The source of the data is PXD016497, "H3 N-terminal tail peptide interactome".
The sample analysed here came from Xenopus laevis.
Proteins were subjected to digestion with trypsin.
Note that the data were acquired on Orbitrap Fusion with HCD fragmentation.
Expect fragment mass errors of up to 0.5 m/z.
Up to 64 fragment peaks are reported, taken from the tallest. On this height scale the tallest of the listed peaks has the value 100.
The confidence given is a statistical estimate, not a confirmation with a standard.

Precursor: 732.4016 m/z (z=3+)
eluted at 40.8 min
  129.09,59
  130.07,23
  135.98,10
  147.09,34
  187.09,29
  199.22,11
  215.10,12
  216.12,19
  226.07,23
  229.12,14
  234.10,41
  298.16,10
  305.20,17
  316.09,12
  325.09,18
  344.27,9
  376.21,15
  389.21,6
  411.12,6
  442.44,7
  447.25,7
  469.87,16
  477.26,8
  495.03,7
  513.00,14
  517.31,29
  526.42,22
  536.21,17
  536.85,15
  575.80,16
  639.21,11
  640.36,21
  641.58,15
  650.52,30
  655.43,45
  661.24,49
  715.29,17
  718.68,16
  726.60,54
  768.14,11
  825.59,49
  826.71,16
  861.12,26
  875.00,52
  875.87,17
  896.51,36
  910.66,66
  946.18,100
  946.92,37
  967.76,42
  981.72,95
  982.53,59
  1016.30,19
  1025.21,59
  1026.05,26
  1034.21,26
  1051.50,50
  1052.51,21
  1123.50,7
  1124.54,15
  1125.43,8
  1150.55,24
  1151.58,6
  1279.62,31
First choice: LTPQGQRDLDRIAGQVAAASK
Match confidence: very strong, 99%
Elemental formula: C92H159N31O31 | Precursor mass error: +0.5 ppm | Matched intensity: 52% | Bond coverage: 9 of 20 | Neutral mass: 2194.183 Da | Stretches of unproven order: L1-T2, P3-D8, L9-D10, R11-Q15
Peak labels: 147.09: y1; 234.10: y2; 305.20: y3; 376.21: y4; 447.25: y5; 536.21: y11 2+; 650.52: y13 2+; 661.24: y19 3+; 215.10: b2; 896.51: b8; 1124.54: b10; 825.59: b15 2+; 875.00: b16 2+; 910.66: b17 2+; 946.18: b18 2+; 981.72: b19 2+; 1025.21: b20 2+; 129.09: y1-H2O; 216.12: y2-H2O; 1016.30: b20-H2O 2+; 187.09: a2; 726.60: precursor-H2O 3+; 1125.43: b10 iso1